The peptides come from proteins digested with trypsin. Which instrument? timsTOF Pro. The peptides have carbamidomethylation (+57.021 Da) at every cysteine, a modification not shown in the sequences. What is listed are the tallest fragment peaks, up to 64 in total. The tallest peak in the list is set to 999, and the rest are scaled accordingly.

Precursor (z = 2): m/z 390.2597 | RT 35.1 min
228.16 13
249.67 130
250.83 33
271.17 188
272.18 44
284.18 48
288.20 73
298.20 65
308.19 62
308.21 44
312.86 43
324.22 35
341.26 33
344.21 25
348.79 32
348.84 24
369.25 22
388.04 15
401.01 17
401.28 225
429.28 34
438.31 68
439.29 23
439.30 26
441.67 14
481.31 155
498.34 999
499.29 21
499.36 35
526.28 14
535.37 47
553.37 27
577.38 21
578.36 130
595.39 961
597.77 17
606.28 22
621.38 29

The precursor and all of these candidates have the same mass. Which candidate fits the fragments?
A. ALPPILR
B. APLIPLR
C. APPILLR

Choice A, ALPPILR. Matched b and y ions stand at 6 for A, 3 for B and 2 for C.

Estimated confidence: secure
Identified fragments: 249.67 y4^2+ | 271.17 y2-NH3 | 288.20 y2 | 298.20 y5^2+ | 308.19 int(LPP) | 401.28 y3 | 481.31 y4-NH3 | 498.34 y4 | 578.36 y5-NH3 | 595.39 y5